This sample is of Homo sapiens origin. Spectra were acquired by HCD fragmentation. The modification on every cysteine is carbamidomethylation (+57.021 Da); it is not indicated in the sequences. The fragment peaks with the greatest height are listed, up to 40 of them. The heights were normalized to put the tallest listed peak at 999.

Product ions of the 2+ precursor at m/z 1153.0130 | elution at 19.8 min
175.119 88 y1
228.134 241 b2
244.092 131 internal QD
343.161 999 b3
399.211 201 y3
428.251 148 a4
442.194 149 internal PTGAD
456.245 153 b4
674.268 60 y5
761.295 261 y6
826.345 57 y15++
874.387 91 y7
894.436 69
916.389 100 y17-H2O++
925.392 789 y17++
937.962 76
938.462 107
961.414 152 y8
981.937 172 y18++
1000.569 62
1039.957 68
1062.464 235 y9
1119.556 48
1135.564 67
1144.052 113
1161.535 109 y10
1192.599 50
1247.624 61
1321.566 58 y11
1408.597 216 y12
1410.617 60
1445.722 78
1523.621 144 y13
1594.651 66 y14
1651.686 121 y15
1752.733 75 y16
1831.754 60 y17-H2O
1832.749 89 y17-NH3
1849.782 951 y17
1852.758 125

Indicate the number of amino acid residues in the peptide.
A total of 21 residues.

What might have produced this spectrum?
VQDIPTGADSCVTSLSCDSHR
Estimated confidence: firm
Other possibilities: nothing close

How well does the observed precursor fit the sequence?
That is an error of +0.2 ppm, since the calculated m/z is 1153.0128.

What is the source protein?
Regulatory-associated protein of mTOR (RPTOR, Q8N122), residues 1158 to 1178.